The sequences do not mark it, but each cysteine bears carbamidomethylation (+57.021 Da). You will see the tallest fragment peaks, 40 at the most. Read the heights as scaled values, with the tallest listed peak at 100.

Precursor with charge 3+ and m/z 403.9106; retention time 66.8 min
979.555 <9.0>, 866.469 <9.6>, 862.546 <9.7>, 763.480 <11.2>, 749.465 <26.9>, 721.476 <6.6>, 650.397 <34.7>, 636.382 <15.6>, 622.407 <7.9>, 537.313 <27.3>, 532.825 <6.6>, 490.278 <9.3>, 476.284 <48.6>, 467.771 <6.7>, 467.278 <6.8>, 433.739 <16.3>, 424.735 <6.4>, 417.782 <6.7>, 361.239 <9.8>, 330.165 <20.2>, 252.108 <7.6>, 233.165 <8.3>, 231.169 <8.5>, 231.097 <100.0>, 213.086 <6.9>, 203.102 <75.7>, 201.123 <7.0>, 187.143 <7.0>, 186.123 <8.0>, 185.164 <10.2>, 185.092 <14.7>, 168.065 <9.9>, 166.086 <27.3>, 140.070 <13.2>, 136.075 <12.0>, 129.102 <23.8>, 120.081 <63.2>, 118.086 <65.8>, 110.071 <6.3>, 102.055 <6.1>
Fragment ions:
| m/z | ion |
|---|---|
| 118.086 | y1 +V |
| 231.169 | y2 +L |
| 231.097 | b2 +TE |
| 330.165 | b3 +V |
| 866.469 | b8 |
| 433.739 | b8 2+ |
| 979.555 | b9 +L |
| 490.278 | b9 2+ |
| 749.465 | y7-H2O |
| 862.546 | y8-H2O |
| 213.086 | b2-H2O |
| 424.735 | b8-H2O 2+ |
| 203.102 | a2 |
| 102.055 | immonium E |
| 110.071 | immonium H |
Rank 1: TEVLKTHGLLV
Probability: 99%
Modified residues: none | Elemental formula: C55H96N14O16 | Monoisotopic mass: 1208.7129 Da | Backbone bonds with an ion: 5 of 10 | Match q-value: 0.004 | Protein match: Large ribosomal subunit protein uL13 (RPL13A, P40429) | Protein positions: 193-203 | Species: Homo sapiens | Precursor neutral mass: 1208.710 Da | Order not fixed by the main ion series: T1-E2, L4-G8

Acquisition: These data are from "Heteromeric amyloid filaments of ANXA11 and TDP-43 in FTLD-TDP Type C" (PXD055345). Organism of origin: Homo sapiens. Recorded for this sample: material: prefrontal cortex, sarkosyl-insoluble filament extract; clinical group: FTLD-TDP type C; extract: sarkosyl-insoluble, chymotrypsin digest; fraction: 1. Protein cleavage by chymotrypsin. The spectra come from Q Exactive Plus, and fragmentation was by HCD.